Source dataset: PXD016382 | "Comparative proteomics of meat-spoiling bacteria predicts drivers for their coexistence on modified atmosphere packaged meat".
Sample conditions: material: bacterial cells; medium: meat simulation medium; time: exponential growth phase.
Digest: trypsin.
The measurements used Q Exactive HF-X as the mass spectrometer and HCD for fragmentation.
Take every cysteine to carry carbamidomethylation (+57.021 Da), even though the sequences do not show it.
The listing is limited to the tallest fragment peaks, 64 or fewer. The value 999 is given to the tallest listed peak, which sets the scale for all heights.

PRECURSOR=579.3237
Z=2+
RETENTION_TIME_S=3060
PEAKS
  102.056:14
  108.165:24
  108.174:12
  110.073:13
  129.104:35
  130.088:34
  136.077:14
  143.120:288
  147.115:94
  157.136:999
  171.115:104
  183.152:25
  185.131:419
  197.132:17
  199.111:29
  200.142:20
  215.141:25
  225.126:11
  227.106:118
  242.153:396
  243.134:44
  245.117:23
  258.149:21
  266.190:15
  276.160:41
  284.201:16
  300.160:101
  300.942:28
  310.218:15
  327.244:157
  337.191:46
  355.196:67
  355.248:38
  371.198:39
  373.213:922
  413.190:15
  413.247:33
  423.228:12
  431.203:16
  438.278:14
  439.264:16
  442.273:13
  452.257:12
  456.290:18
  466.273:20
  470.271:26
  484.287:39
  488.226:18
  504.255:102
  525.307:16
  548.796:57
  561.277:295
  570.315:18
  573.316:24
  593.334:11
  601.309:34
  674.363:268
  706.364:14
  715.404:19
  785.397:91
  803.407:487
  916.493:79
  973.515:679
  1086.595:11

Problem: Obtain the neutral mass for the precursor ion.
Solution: First m/z − 1.00728, then × 2: 1156.633 Da.

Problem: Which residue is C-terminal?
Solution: K, lysine.

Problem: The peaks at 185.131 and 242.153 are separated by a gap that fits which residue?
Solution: Observed 57.022, residue mass 57.021, matched to glycine (G).

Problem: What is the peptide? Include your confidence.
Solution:
- ALGIELGMPEK - high, 99%

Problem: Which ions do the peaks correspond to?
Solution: Imm-E 102.056 | y1-H2O 129.104 | y1-NH3 130.088 | internal LG-CO 143.120 | y1 147.115 | a2 157.136 | internal LG 171.115 | b2 185.131 | internal PE-CO 199.111 | internal PE 227.106 | b3 242.153 | y2-H2O 258.149 | y2 276.160 | internal LGI 284.201 | internal GIE 300.160 | y3 373.213 | internal LGIE 413.247 | internal ELGM 431.203 | a5 456.290 | b5-H2O 466.273 | b5 484.287 | y4 504.255 | y5 561.277 | parent-H2O^2 570.315 | y6 674.363 | y7-H2O 785.397 | y7 803.407 | y8 916.493 | y9 973.515 | y10 1086.595